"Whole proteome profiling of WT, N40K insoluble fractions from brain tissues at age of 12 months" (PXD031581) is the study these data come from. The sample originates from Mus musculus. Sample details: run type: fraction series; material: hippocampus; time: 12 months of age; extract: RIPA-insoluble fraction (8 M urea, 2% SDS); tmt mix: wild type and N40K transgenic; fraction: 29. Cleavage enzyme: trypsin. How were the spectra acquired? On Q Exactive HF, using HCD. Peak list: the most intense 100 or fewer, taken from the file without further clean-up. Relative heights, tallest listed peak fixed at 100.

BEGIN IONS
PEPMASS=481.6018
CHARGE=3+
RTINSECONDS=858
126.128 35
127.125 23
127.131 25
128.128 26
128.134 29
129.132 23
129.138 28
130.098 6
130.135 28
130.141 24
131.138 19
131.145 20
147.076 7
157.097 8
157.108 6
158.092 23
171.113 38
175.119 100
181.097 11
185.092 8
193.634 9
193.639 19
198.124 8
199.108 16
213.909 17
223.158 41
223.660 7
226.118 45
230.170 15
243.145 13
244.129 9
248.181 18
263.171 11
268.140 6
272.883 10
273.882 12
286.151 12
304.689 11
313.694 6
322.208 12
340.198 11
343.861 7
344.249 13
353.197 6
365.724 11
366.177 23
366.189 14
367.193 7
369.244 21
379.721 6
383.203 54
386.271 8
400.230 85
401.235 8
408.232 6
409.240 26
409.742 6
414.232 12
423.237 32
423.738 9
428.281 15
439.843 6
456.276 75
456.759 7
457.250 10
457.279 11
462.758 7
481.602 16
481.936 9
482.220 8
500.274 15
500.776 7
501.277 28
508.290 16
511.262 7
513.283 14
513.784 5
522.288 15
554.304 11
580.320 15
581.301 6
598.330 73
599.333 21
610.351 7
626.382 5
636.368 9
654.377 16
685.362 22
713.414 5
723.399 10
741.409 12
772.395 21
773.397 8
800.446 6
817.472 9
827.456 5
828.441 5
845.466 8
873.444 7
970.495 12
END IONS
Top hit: (tmt)-RSPTSSPTPQR - 99%
Bonds covered: 9 of 10
Protein match: Dynamin-1 (Dnm1, P39053)
Protein positions: 773-783
Species: Mus musculus
Precursor neutral mass: 1441.784 Da
Stretches of unproven order: P9-Q10
Ion assignments: 126.128 = reporter, 127.125 = reporter, 127.131 = reporter, 128.128 = reporter, 128.134 = reporter, 129.132 = reporter, 129.138 = reporter, 130.135 = reporter, 130.141 = reporter, 131.138 = reporter, 131.145 = reporter, 157.097 = internal SP-CO, 157.108 = y1-H2O+, 158.092 = y1-NH3+, 171.113 = internal PT-CO, 175.119 = y1+, 181.097 = internal PT-H2O, 185.092 = internal SP, 193.639 = b1++, 198.124 = internal PQ-CO, 199.108 = internal PT, 226.118 = internal PQ, 230.170 = whole tag, 286.151 = y2-NH3+, 379.721 = b5++, 383.203 = y3-NH3+, 386.271 = b1+, 400.230 = y3+, 401.235 = y3+ isotope, 414.232 = b6-H2O++, 423.237 = b6++, 423.738 = b6++ isotope, 456.276 = b2-NH3+, 457.279 = b2-NH3+ isotope, 462.758 = b7-H2O++, 481.602 = prec+++, 481.936 = prec+++ isotope, 501.277 = y4+, 513.283 = b8-H2O++, 513.784 = b8-H2O++ isotope, 522.288 = b8++, 580.320 = y5-H2O+, 581.301 = y5-NH3+, 598.330 = y5+, 599.333 = y5+ isotope, 654.377 = b4-NH3+, 685.362 = y6+, 741.409 = b5-NH3+, 772.395 = y7+, 773.397 = y7+ isotope, 817.472 = a6+, 827.456 = b6-H2O+, 828.441 = b6-NH3+, 845.466 = b6+, 873.444 = y8+, 970.495 = y9+